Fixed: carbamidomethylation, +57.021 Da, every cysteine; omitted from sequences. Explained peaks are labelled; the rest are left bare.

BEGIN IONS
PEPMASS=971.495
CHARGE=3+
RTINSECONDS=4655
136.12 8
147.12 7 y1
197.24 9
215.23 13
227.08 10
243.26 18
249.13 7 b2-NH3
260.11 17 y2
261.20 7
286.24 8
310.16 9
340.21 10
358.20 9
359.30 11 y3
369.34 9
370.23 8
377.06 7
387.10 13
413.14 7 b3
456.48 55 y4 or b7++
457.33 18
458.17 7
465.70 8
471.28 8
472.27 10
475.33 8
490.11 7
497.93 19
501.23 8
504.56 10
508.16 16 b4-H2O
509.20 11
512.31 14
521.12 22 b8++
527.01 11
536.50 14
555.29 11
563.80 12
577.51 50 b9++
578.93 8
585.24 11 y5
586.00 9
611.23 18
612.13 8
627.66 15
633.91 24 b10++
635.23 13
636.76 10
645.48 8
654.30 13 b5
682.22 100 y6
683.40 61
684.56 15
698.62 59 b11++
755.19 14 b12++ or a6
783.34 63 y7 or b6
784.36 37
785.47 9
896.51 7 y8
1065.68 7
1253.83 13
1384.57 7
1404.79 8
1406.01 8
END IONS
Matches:
  QHFIQEEQILEIDCTMLTPEPVLK as its M+1 isotope (0.85)
Formula: C129H207N31O41S2; Theoretical neutral mass: 2910.4507 Da; Matched intensity: 46%; From protein: Glycine--tRNA ligase (Gars1, Q9CZD3); Protein positions: 157-180; Protein's organism: Mus musculus; Observed mass: 2911.463 Da (M+1 peak); Order not shown by the fragments: Q1-F3, I4-Q5, E6-Q8, I12-M16, L17-T18, E20-P21

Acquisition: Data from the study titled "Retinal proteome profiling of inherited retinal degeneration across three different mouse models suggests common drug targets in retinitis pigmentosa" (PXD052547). Sample source (organism): Mus musculus. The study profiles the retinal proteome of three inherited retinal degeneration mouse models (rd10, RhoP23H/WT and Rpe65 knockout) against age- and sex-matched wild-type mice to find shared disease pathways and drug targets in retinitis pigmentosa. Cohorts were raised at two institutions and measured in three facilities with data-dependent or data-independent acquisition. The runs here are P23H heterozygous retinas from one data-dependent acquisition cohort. Experimental condition: material: retina; genotype: RhoP23H/WT heterozygous; health: retinitis pigmentosa model (autosomal dominant). Proteins were proteolysed with trypsin. MS instrument: Orbitrap Fusion Lumos | fragmentation: HCD. Low-resolution MS/MS; allow 0.5 m/z on fragment masses.